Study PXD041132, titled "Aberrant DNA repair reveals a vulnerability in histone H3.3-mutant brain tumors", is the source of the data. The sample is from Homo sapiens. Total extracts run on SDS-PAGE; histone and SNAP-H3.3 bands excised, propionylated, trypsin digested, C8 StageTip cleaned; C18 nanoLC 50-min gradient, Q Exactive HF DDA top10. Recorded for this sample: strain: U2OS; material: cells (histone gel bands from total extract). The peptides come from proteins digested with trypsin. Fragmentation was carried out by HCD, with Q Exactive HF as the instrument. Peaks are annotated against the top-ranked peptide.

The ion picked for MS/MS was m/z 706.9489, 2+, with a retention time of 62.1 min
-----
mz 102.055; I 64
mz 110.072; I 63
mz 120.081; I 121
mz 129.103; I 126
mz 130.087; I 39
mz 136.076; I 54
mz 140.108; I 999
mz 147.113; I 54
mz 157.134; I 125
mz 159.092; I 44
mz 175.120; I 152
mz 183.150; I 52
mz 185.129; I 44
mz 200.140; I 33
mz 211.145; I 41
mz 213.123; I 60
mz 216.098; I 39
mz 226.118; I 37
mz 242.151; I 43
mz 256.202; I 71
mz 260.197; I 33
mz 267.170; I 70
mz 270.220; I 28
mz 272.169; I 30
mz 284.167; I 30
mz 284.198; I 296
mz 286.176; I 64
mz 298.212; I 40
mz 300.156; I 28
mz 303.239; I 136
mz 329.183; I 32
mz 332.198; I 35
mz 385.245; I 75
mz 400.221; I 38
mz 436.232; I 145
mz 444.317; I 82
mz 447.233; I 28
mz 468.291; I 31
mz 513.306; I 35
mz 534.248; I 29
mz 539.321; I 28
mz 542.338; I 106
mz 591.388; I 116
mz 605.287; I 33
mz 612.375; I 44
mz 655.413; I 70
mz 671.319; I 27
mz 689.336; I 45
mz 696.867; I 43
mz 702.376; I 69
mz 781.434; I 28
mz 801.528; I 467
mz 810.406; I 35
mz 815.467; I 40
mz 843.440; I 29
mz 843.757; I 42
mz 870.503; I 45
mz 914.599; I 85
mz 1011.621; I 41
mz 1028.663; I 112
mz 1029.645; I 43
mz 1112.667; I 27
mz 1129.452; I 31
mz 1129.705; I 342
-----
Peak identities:
immonium F 120.081
y1-H2O 129.103
y1-NH3 130.087
y1 147.113
a2 256.202
y2 260.197
b2-NH3 267.170
b2 284.198
internal TNL 329.183
b3 385.245
internal K[Propionyl]TN 400.221
y3 444.317
internal K[Propionyl]TNL 513.306
internal PIFK[Propionyl] 542.338
y4 591.388
b5 612.375
y6 801.528
y7 914.599
y8-NH3 1011.621
y8 1028.663
y9-NH3 1112.667
y9 1129.705
Leading candidate: VK[Propionyl]TNLPIFK[Propionyl]LK
Chance of being right: 0.90
Molecular formula: C69H117N15O16
Theoretical neutral mass: 1411.8803 Da
Precursor mass error: +2.1 ppm
Explained intensity: 44%
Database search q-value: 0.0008
Protein match: Sorting nexin-3 (SNX3, O60493)
Protein positions: 53-63
Species: Homo sapiens
Order taken from the database: V1-K2, P6-I7